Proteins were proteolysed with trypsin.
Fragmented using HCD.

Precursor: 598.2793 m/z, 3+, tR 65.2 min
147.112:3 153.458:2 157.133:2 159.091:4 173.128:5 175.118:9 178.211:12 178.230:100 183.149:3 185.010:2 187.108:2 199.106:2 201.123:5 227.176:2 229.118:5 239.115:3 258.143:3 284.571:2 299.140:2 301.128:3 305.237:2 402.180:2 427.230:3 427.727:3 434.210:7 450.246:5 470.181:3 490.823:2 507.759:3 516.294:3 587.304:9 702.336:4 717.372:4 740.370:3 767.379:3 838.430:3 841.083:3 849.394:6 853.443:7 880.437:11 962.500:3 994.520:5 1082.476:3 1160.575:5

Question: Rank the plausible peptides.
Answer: AC(+57.02)THYPTLFDHFQR
Chance of being right: 0.99
Runners-up: nothing close

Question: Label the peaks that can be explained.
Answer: y1 = 175.118; y3 = 450.246; b4 = 470.181; y4 = 587.304; y5 = 702.336; y6 = 849.394; y7 = 962.500; y9 = 1160.575

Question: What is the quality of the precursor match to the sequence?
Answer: The m/z should be 598.2790 in theory, so the error is +0.5 ppm.

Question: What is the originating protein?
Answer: Helicase ATP-binding domain-containing protein (AXX17_At5g33380, A0A178UJD5), residues 184 to 197 (shared; other genes: 4).

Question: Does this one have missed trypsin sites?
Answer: No site was missed.